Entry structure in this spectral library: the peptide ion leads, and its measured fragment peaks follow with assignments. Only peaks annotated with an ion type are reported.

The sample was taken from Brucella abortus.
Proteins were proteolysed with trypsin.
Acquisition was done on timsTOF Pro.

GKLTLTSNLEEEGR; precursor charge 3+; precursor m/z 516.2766
232.14 (I=12) y2
298.69 (I=10) b6-H2O^2
361.19 (I=28) y3
366.68 (I=10) y6^2
472.21 (I=29) y4-H2O
490.23 (I=100) y4
513.34 (I=31) b5
596.38 (I=15) b6-H2O
601.26 (I=14) y5-H2O
614.40 (I=29) b6
619.27 (I=88) y5
624.80 (I=10) y11^2
683.41 (I=10) b7-H2O
701.41 (I=16) b7
732.35 (I=33) y6
815.47 (I=47) b8
828.38 (I=13) y7-H2O
933.43 (I=13) y8
How sure: 99%

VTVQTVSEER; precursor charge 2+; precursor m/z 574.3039
282.18 (I=31) b3-H2O
415.71 (I=23) y7-H2O^2
424.71 (I=33) y7^2
465.23 (I=31) y8-H2O^2
520.24 (I=100) y4
565.30 (I=12) precursor-H2O^2
619.31 (I=40) y5
720.35 (I=93) y6
848.41 (I=75) y7
947.48 (I=28) y8
1048.53 (I=31) y9
How sure: 99%